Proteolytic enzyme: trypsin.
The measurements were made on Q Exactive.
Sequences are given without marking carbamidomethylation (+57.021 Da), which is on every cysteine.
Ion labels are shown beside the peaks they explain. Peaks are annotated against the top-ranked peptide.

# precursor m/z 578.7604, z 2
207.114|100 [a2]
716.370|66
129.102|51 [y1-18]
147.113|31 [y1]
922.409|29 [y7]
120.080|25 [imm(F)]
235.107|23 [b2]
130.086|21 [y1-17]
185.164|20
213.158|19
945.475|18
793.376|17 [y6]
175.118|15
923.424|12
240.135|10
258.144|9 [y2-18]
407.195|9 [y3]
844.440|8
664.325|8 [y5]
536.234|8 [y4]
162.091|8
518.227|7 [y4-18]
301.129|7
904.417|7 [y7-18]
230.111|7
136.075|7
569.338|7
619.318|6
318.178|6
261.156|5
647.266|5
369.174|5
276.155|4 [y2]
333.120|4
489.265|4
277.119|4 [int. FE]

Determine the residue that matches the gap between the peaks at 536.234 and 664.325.
Taking the difference yields 128.091, in agreement with lysine (K), residue mass 128.095.

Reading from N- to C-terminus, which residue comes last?
K, that is, lysine.

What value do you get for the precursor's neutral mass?
1155.506 Da, where the mass equals 2 times (m/z − 1.00728).

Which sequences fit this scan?
1. SFEEKEMEK | 99%